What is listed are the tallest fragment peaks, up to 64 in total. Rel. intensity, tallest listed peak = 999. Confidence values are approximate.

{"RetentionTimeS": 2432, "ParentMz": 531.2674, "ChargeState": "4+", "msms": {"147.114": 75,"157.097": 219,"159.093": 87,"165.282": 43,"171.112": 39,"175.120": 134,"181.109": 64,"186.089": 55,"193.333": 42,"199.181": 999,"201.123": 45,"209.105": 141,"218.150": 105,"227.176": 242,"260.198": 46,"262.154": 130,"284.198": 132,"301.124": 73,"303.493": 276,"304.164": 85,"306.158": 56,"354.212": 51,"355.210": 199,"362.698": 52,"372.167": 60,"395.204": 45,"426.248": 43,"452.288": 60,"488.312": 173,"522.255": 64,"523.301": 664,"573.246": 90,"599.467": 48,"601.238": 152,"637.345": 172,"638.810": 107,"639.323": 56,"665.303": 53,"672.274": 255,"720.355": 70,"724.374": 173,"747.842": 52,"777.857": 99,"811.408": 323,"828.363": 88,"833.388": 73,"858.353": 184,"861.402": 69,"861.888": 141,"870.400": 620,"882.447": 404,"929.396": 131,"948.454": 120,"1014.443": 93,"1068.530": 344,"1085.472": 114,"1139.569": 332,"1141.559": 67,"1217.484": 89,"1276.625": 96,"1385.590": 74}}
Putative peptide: IIGVGQDYHAWASSNPAHAK
Estimated confidence: 0.99
Mods: none | Molecular formula: C95H140N28O28 | Share of listed intensity explained: 70% | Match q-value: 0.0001 | Measured neutral mass: 2121.040 Da | Residues the ladder does not order: G5-Q6
Identified fragments:
m/z 147.114: y1 +K
m/z 218.150: y2 +A
m/z 355.210: y3 +H
m/z 426.248: y4 +A
m/z 523.301: y5 +P
m/z 262.154: y5(2+)
m/z 637.345: y6 +N
m/z 724.374: y7 +S
m/z 811.408: y8 +S
m/z 882.447: y9 +A
m/z 1068.530: y10 +W
m/z 1139.569: y11 +A
m/z 1276.625: y12 +H
m/z 638.810: y12(2+)
m/z 720.355: y13(2+) +Y
m/z 777.857: y14(2+) +D
m/z 870.400: y16(2+) +GQ
m/z 948.454: y18(2+) +GV
m/z 227.176: b2 +II
m/z 284.198: b3 +G
m/z 201.123: y2-17
m/z 861.402: y16-18(2+)
m/z 861.888: y16-17(2+)
m/z 199.181: a2
m/z 157.097: int GV
m/z 171.112: int IG
m/z 181.109: int HA-28
m/z 186.089: int GQ
m/z 209.105: int HA
m/z 306.158: int PAH
m/z 372.167: int YHA
m/z 159.093: imm. W

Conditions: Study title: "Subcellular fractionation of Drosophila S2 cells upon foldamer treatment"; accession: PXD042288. The sample material stems from Drosophila melanogaster. Recorded for this sample: material: cultured cells; medium: Schneider's Drosophila medium; time: 48 h. Proteolytic enzyme: trypsin. Spectra from Q Exactive HF, fragmentation method HCD.